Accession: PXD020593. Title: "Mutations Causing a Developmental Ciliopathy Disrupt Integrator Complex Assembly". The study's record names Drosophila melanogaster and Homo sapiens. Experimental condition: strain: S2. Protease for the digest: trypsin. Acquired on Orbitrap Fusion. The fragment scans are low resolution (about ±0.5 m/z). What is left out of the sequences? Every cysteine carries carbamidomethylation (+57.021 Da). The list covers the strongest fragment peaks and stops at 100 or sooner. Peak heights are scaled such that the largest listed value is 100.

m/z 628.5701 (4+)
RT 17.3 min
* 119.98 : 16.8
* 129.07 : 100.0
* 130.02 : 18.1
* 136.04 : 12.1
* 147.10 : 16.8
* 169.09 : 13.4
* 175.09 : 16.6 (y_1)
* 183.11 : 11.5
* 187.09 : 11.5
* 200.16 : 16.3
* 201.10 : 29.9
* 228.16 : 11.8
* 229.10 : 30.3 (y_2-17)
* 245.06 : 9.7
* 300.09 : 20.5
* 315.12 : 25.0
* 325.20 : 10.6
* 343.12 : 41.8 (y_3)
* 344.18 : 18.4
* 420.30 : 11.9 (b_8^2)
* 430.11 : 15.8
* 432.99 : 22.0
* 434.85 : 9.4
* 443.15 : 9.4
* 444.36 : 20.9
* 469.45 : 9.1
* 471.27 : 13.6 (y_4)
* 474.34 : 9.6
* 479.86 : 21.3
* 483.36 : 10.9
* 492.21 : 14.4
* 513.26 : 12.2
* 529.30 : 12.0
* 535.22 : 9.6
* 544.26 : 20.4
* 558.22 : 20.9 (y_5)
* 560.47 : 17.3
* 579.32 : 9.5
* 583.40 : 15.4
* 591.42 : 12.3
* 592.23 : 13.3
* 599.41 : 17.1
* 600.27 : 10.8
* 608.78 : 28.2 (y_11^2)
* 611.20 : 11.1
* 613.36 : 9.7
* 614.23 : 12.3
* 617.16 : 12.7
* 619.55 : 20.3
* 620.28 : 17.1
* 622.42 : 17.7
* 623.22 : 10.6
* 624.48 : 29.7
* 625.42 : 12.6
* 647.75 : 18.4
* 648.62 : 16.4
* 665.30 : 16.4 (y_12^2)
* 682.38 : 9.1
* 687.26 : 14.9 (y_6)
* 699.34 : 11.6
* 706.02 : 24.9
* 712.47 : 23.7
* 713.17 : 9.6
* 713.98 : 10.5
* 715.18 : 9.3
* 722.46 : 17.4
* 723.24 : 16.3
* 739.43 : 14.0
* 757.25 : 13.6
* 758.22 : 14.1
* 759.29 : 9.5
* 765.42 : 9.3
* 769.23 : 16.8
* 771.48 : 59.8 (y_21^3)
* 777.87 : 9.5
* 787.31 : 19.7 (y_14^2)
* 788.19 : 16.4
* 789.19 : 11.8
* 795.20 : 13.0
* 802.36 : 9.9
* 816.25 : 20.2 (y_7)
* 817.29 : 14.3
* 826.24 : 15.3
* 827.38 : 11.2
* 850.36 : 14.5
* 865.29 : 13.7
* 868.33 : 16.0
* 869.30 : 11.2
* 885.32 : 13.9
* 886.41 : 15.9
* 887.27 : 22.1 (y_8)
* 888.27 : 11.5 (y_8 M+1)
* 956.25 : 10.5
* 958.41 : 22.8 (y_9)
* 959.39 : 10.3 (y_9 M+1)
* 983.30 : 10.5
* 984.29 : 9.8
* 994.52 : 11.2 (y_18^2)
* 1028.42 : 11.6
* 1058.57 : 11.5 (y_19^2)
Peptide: KAPVKAEDVEDIEEAAEESKPAR
Certainty: high
Mods: none | Theoretical neutral mass: 2510.2500 Da | Precursor error: +0.5 ppm | Share of listed intensity explained: 23% | Source protein: Recombination repair protein 1 (Rrp1, P27864) | Protein's organism: Drosophila melanogaster